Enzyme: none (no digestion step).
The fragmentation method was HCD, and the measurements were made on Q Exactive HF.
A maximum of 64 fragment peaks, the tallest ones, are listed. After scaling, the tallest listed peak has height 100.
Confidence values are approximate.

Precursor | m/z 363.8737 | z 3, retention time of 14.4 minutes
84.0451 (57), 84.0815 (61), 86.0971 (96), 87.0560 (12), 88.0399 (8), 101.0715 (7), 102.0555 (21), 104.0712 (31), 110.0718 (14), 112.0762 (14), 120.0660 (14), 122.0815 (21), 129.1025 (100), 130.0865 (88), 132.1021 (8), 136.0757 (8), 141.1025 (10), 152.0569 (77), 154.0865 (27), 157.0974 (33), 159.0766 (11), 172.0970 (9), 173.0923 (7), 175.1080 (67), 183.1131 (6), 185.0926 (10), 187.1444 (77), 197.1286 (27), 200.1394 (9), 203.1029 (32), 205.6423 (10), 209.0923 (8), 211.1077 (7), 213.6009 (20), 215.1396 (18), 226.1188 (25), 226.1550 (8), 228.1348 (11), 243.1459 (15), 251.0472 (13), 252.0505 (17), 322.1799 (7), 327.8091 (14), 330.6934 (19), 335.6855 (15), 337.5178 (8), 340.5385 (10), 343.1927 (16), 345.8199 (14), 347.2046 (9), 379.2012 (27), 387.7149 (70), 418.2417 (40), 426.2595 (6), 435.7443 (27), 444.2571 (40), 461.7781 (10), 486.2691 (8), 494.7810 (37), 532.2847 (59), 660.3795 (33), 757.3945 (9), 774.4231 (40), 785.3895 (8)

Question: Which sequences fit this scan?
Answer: TTINKNARAT
Confidence in the match: 0.99
Alternative assignments: none in contention

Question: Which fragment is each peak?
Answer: 84.0815 (imm. K-NH3); 86.0971 (imm. L/I); 87.0560 (imm. N); 102.0555 (y_1-H2O+); 120.0660 (y_1+); 173.0923 (y_2-H2O+); 175.1080 (a_2+); 185.0926 (b_2-H2O+); 187.1444 (int(TI-CO)); 197.1286 (int(TI-H2O)); 200.1394 (int(IN-CO)); 203.1029 (b_2+); 215.1396 (int(TI)); 228.1348 (int(IN)); 243.1459 (int(NK)); 322.1799 (y_6-NH3++); 330.6934 (y_6++); 347.2046 (y_3+); 379.2012 (y_7-NH3++); 387.7149 (y_7++); 418.2417 (y_4+); 435.7443 (y_8-NH3++); 444.2571 (y_8++); 486.2691 (y_9-NH3++); 494.7810 (y_9++); 532.2847 (y_5+); 660.3795 (y_6+); 757.3945 (y_7-NH3+); 774.4231 (y_7+)

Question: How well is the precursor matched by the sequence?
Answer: That is an error of +5.0 ppm, since the calculated m/z is 363.8719.

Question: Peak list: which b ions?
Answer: b2.

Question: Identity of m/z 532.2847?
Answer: m/z 532.2847 is assigned as y_5+, that is, the last 5 residues (NARAT), charge 1+.

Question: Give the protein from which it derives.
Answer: Large ribosomal subunit protein eL28 (RPL28, P46779), residues 80 to 89.